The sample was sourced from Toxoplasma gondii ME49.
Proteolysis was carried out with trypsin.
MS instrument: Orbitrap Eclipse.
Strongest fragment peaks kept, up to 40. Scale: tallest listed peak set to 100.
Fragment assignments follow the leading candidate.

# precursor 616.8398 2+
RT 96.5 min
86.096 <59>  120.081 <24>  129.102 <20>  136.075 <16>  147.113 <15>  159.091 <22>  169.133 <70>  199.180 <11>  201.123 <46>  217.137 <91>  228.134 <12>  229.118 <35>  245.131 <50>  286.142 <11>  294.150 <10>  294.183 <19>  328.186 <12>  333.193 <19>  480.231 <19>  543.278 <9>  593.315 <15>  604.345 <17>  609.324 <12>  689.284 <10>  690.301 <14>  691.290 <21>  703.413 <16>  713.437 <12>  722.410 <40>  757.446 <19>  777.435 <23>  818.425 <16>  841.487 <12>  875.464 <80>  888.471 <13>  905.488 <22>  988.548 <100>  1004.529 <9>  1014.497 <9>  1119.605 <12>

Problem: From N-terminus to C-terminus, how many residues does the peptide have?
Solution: 11 amino acid residues.

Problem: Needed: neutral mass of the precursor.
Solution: Take the m/z, subtract 1.00728, multiply what remains by 2, and you get 1231.665 Da.

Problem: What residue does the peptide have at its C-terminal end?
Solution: That is lysine (K).

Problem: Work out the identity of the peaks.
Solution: 86.096 -> immonium L/I; 129.102 -> y1-18; 147.113 -> y1; 159.091 -> immonium W; 217.137 -> a2; 245.131 -> b2; 286.142 -> internal LGD; 333.193 -> y2; 604.345 -> y5; 703.413 -> y6; 875.464 -> y8; 988.548 -> y9

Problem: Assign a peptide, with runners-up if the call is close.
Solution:
1. LMLGDVSALWK [firm, 99%]
Likely also present: DLVQALLWM(ox)K (2+), giving 229.118 -> b2; 294.150 -> y2; 328.186 -> b3; 480.231 -> y3; 593.315 -> y4; 777.435 -> y6; 905.488 -> y7